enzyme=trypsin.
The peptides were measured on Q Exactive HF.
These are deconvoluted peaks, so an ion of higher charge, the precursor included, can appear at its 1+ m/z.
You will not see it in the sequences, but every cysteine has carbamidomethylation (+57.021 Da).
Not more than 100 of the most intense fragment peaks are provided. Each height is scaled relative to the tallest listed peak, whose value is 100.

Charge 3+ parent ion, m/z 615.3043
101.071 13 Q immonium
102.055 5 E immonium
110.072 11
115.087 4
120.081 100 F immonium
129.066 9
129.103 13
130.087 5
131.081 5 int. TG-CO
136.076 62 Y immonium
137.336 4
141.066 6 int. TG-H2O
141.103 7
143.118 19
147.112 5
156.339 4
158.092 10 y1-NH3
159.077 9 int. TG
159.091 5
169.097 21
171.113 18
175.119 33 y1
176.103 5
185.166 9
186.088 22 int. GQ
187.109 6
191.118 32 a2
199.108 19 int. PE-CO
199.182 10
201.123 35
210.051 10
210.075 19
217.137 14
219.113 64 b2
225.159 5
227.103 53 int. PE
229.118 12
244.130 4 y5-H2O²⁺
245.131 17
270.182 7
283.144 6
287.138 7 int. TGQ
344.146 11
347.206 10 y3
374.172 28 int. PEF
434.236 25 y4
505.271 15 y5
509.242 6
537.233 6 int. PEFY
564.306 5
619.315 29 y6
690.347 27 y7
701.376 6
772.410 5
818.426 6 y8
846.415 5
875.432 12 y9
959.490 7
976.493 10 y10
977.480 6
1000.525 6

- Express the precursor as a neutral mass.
  1842.891 Da, calculated as (m/z − 1.00728) × 3.

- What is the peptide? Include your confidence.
  #1 FALPEFYTGQANASTAR 99%